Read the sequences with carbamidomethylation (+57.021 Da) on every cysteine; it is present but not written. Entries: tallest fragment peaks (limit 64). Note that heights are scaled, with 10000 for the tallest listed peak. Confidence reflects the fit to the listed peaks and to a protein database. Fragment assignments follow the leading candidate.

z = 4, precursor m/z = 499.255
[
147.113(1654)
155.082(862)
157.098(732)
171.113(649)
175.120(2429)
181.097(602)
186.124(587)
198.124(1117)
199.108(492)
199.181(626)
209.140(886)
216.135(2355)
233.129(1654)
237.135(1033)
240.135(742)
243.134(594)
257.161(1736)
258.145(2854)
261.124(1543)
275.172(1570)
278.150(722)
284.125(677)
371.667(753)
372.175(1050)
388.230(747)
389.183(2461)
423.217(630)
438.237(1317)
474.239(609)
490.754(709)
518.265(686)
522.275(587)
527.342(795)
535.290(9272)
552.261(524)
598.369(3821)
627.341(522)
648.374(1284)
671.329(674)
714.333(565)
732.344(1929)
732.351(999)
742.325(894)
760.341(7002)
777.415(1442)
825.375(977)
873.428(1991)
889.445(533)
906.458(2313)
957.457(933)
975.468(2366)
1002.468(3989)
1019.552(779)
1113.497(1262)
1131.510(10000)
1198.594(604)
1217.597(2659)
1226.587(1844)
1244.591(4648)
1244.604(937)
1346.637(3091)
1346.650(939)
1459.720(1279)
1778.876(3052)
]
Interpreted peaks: 147.113 y_1, 275.172 y_2, 438.237 y_3, 535.290 y_4, 648.374 y_5, 777.415 y_6, 906.458 y_7, 1019.552 y_8, 1778.876 y_15, 216.135 b_2, 157.098 b_3++, 975.468 b_9, 1217.597 b_11, 1346.637 b_12, 1459.720 b_13, 257.161 y_2-H2O, 258.145 y_2-NH3, 518.265 y_4-NH3, 198.124 b_2-H2O, 199.108 b_2-NH3, 957.457 b_9-H2O, 284.125 internal PGE, 372.175 internal IEE, 389.183 internal PYQ
Plausible peptides:
  SKPGEHTTHIEELPYQK: confident, 99%
Molecular formula: C88H136N24O29
Monoisotopic mass: 1992.9905 Da
Explained intensity: 43%
Backbone bonds with an ion: 10 of 16
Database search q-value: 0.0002
Organism: Streptomyces rimosus
Measured neutral mass: 1992.991 Da

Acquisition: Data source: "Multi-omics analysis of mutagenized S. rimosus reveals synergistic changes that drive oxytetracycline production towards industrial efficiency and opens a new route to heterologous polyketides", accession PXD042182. Sample species: Streptomyces rimosus subsp. rimosus. Conditions of this sample: material: cells. enzyme=trypsin. Spectra were acquired on Q Exactive HF. Fragments with a clear isotope pattern were recalculated as singly charged ions.